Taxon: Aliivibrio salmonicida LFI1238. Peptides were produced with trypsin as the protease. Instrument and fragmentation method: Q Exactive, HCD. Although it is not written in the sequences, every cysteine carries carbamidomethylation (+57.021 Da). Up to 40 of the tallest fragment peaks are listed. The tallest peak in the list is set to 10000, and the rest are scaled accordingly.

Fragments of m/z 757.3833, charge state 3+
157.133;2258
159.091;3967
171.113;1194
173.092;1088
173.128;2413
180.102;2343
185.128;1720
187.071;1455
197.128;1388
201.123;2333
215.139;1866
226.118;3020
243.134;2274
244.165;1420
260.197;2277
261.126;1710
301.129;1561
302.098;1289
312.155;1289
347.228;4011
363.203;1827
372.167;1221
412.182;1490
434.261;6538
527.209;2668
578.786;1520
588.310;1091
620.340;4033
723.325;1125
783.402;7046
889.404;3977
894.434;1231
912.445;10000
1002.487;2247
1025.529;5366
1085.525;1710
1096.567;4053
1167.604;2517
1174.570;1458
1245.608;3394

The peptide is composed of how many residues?
Residues: 20.

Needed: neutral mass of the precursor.
From (m/z − 1.00728) × 3 we get 2269.128 Da.

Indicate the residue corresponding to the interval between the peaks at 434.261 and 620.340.
The gap comes to 186.079. The residue that fits is tryptophan (W), residue mass 186.079.

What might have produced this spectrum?
KFSPQGEDLTAAIEYWSSLK, probability 99%

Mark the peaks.
260.197 y2 | 347.228 y3 | 434.261 y4 | 620.340 y5 | 783.402 y6 | 912.445 y7 | 1025.529 y8 | 1096.567 y9 | 1167.604 y10 | 363.203 b3 | 588.310 b5 | 889.404 b8 | 1002.487 b9 | 1174.570 b11 | 1245.608 b12 | 894.434 y7-H2O | 1085.525 b10-H2O | 578.786 b11-H2O++ | 157.133 internal AI-CO | 173.092 internal TA | 173.128 internal SL-CO | 185.128 internal AI | 187.071 internal GE | 197.128 internal LT-H2O | 201.123 internal SL | 215.139 internal LT | 226.118 internal PQ | 243.134 internal IE | 302.098 internal GED | 412.182 internal PQGE | 527.209 internal PQGED | 159.091 immonium W

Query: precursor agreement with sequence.
Compared with the calculated m/z (757.3828), the error amounts to +0.6 ppm.